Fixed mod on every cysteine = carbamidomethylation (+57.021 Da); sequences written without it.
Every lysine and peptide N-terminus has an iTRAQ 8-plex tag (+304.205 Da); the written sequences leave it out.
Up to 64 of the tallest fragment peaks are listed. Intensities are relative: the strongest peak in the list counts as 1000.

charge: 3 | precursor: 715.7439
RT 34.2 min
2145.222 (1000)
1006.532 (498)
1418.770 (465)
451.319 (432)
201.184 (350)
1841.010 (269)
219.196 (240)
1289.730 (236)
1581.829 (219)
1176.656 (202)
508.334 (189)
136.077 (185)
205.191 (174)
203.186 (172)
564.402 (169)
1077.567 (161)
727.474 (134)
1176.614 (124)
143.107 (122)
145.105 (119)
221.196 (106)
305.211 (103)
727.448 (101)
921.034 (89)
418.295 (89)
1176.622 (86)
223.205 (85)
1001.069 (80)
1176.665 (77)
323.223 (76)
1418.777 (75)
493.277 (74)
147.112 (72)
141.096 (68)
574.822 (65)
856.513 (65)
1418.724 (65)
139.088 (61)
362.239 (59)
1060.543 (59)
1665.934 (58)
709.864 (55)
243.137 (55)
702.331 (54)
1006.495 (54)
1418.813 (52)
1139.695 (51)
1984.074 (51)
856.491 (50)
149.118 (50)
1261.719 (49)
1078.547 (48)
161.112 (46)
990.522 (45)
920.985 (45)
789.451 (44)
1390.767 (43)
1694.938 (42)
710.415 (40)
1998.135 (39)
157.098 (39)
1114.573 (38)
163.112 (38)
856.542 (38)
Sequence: GMLREDAVLEYLK
Assignment confidence: 0.99
Theoretical neutral mass: 2144.2125 Da
Matched intensity: 49%
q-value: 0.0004
Protein's organism: Felis catus
Observed mass: 2144.210 Da
Fragment assignments:
2145.222 (1000) = precursor
1006.532 (498) = b6
1418.770 (465) = b10
451.319 (432) = y1
201.184 (350) = ?
1841.010 (269) = ?
219.196 (240) = ?
1289.730 (236) = b9
1581.829 (219) = b11
1176.656 (202) = ?
508.334 (189) = ?
136.077 (185) = imm. Y
205.191 (174) = ?
203.186 (172) = ?
564.402 (169) = y2
1077.567 (161) = b7
727.474 (134) = y3
1176.614 (124) = ?
143.107 (122) = ?
145.105 (119) = ?
221.196 (106) = ?
305.211 (103) = ?
727.448 (101) = ?
921.034 (89) = ?
418.295 (89) = ?
1176.622 (86) = b8
223.205 (85) = ?
1001.069 (80) = ?
1176.665 (77) = ?
323.223 (76) = ?
1418.777 (75) = ?
493.277 (74) = b2
147.112 (72) = ?
141.096 (68) = ?
574.822 (65) = ?
856.513 (65) = y4
1418.724 (65) = ?
139.088 (61) = ?
362.239 (59) = b1
1060.543 (59) = b7-NH3
1665.934 (58) = ?
709.864 (55) = ?
243.137 (55) = ?
702.331 (54) = ?
1006.495 (54) = ?
1418.813 (52) = ?
1139.695 (51) = y7
1984.074 (51) = ?
856.491 (50) = ?
149.118 (50) = ?
1261.719 (49) = ?
1078.547 (48) = ?
161.112 (46) = ?
990.522 (45) = ?
920.985 (45) = ?
789.451 (44) = ?
1390.767 (43) = a10
1694.938 (42) = b12
710.415 (40) = ?
1998.135 (39) = ?
157.098 (39) = ?
1114.573 (38) = ?
163.112 (38) = ?
856.542 (38) = ?

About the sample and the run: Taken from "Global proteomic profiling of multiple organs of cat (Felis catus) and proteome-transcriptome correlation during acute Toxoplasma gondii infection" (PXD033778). The specimen is from Felis catus. Sample conditions: time: 7 days post-infection. The digestion used trypsin. The measurements were made on TripleTOF 5600.